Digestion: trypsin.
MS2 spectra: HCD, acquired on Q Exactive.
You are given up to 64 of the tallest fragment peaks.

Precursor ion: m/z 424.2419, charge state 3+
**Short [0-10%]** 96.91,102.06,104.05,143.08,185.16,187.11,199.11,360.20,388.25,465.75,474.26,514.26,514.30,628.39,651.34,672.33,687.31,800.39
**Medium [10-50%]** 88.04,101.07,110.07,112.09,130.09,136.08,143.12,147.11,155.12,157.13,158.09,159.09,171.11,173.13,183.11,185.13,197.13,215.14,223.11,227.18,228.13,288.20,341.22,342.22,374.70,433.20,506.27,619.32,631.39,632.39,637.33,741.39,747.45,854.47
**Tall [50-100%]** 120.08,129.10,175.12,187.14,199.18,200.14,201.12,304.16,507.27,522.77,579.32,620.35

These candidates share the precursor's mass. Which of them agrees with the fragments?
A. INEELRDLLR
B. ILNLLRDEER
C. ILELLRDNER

B.

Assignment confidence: confident, 99%
Fragment ions:
m/z 199.18: a2
m/z 175.12: y1
m/z 522.77: y8(2+)
m/z 579.32: y9(2+)
m/z 304.16: y2
m/z 341.22: b3
m/z 227.18: b2
m/z 433.20: y3
m/z 158.09: y1-NH3
m/z 88.04: D immonium
m/z 112.09: R-NH3 immonium
m/z 102.06: E immonium
m/z 514.26: y8-NH3(2+)
m/z 687.31: y5-NH3
m/z 800.39: y6-NH3
m/z 465.75: y7(2+)